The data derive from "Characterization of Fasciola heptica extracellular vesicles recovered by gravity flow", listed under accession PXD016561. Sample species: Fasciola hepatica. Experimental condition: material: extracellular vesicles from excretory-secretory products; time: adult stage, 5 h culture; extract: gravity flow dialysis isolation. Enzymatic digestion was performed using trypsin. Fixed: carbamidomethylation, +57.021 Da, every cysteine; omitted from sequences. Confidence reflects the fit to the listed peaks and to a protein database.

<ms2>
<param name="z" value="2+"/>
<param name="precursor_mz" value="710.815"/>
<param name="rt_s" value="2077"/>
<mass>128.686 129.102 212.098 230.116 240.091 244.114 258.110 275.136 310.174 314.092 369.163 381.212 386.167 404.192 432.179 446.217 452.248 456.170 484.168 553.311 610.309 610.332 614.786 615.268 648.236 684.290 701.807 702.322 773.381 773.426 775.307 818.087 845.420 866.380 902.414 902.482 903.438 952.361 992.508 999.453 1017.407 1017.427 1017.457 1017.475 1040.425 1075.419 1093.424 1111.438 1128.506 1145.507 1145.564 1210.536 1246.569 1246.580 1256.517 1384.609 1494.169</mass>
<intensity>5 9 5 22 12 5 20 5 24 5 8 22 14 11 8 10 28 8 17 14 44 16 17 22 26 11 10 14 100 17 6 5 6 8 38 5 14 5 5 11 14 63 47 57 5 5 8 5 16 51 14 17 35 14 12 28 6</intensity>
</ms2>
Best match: SSTQDEYGTAAYK
Match confidence: 0.99
Modified residues: none
Chemical formula: C60H89N15O25
Matched intensity: 55%
Protein: Severin (D915_008120, A0A2H1C006)
Neutral mass: 1419.615 Da
Peak assignments: 310.174 y2 | 381.212 y3 | 452.248 y4 | 610.309 y6 | 773.381 y7 | 902.414 y8 | 1017.457 y9 | 1145.507 y10 | 1246.569 y11 | 648.236 b6 | 1040.425 b10 | 1111.438 b11 | 129.102 y1-H2O | 999.453 y9-H2O | 1128.506 y10-NH3 | 614.786 y11-H2O++ | 615.268 y11-NH3++ | 258.110 b3-H2O | 386.167 b4-H2O | 952.361 b9-NH3 | 1093.424 b11-H2O | 1256.517 b12-H2O | 701.807 parent-H2O++